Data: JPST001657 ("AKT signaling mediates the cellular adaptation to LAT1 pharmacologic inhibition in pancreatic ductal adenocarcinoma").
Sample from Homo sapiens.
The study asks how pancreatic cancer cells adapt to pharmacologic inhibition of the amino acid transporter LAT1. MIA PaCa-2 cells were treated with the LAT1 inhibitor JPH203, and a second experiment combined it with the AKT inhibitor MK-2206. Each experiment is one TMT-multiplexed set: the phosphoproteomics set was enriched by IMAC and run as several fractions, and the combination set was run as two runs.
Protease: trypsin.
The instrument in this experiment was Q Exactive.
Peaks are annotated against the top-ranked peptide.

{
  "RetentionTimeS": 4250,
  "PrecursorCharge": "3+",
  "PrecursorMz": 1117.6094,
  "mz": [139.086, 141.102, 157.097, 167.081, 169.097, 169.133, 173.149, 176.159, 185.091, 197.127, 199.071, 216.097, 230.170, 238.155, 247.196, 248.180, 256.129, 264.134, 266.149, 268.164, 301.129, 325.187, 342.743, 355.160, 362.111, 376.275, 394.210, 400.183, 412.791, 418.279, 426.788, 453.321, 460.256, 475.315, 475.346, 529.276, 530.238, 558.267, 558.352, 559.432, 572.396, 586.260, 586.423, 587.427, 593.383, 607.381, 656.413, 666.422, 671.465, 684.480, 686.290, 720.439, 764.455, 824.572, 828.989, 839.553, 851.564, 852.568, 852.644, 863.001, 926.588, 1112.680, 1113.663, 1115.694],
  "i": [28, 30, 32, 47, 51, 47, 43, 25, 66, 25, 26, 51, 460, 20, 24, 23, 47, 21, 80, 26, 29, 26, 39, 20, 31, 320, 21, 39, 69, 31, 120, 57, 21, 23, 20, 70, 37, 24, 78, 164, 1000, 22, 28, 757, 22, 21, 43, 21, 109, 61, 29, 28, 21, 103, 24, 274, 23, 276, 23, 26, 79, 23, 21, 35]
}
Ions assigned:
ion	m/z
y1+	376.275
y2+	475.346
y3+	572.396
y4+	671.465
y6+	839.553
y7+	926.588
b1+	587.427
b2+	684.480
b2++	342.743
b4+	852.568
b4++	426.788
b5++	475.315
b4-NH3++	418.279
b7-H3PO4+	1115.694
b7-H3PO4++	558.352
b9-H3PO4++	656.413
b10-H3PO4++	720.439
a1+	559.432
a4+	824.572
int(PA-CO)	141.102
int(SP-CO)	157.097
int(SP-H2O)	167.081
int(PA)	169.097
int(PV-CO)	169.133
int(SP)	185.091
int(PV)	197.127
int(QS)	216.097
int(SPA)	256.129
int(PPA)	266.149
int(PAV)	268.164
int(NW)	301.129
int(PVQ)	325.187
int(PPS(ph))	362.111
int(SQSP)	400.183
int(PPAPP)	460.256
int(PSTNW)	586.260
int(PPS(ph)PVQ)	686.290
tag ion	230.170
Interpretation: (tmt)-K(tmt)PPAPPS(ph)PVQSQSPSTNWSPAVPVK(tmt), 99%
Modified residues: a TMT 6/10/11-plex tag on the N-terminus, a TMT 6/10/11-plex tag on K1, phosphorylation on S7 and a TMT 6/10/11-plex tag on K25
Matched intensity: 86%
Bond coverage: 10 of 24
Protein match: Serine/arginine repetitive matrix protein 1 (SRRM1, Q8IYB3)
Location: 763-787
Organism: Homo sapiens